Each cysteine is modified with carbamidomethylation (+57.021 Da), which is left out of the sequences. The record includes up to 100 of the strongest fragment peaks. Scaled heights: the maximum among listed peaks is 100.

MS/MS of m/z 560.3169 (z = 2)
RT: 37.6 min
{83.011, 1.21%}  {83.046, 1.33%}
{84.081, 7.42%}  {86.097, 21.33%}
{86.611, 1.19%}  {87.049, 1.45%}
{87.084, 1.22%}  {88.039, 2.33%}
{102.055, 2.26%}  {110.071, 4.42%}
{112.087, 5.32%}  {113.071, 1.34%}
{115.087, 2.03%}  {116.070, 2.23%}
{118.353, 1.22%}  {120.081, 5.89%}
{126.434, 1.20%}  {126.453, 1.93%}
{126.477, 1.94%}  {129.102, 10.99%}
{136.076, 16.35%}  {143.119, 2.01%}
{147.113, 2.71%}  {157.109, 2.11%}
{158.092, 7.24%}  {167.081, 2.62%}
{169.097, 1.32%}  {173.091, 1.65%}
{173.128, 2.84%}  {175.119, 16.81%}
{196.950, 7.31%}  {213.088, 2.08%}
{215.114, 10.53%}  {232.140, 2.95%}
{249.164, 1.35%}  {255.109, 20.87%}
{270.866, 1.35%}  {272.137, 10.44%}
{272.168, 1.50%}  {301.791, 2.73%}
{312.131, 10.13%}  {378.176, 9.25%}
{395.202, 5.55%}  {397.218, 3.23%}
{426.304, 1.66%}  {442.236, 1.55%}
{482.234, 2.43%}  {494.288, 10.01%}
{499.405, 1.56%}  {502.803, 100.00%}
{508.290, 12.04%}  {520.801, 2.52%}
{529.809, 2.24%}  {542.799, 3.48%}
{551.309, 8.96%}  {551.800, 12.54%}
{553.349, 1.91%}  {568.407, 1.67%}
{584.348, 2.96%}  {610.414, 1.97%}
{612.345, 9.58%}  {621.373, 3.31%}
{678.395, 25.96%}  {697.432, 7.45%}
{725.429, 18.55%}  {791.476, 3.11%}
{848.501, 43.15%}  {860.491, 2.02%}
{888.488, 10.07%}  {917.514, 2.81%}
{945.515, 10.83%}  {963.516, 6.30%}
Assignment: DRGIGILYGR, high
Mods: none
Formula: C49H82N16O14
Calculated mass: 1118.6196 Da
Intensity explained: 80%
Backbone bonds with an ion: 9 of 9
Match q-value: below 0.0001
Species: Sordaria macrospora
Neutral mass: 1118.619 Da
Residues whose order the peaks leave open: none
Peaks accounted for: y1+ at 175.119, y2+ at 232.140, y3+ at 395.202, y4+ at 508.290, y5+ at 621.373, y6+ at 678.395, y7+ at 791.476, y8+ at 848.501, y9++ at 502.803, b2+ at 272.137, b4+ at 442.236, b6+ at 612.345, b7+ at 725.429, b8+ at 888.488, b9+ at 945.515, y1-H2O+ at 157.109, y1-NH3+ at 158.092, y2-NH3+ at 215.114, y3-NH3+ at 378.176, y9-NH3++ at 494.288, b2-NH3+ at 255.109, b3-NH3+ at 312.131, b5-NH3+ at 482.234, a1+ at 88.039, a6+ at 584.348, a7+ at 697.432, a9+ at 917.514, prec-H2O++ at 551.309, prec-NH3++ at 551.800, immonium L/I at 86.097, immonium R-NH3 at 112.087, immonium Y at 136.076

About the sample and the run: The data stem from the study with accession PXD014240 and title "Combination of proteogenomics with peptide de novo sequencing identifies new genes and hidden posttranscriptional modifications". Sample origin: Sordaria macrospora. Sample conditions: strain: R19027 (wild type); genotype: wild type; genome: PRJNA391581; material: mycelium; time: 7 days; medium: BMM liquid medium; method: trypsin digestion, pH 8. Peptides were produced with trypsin as the protease.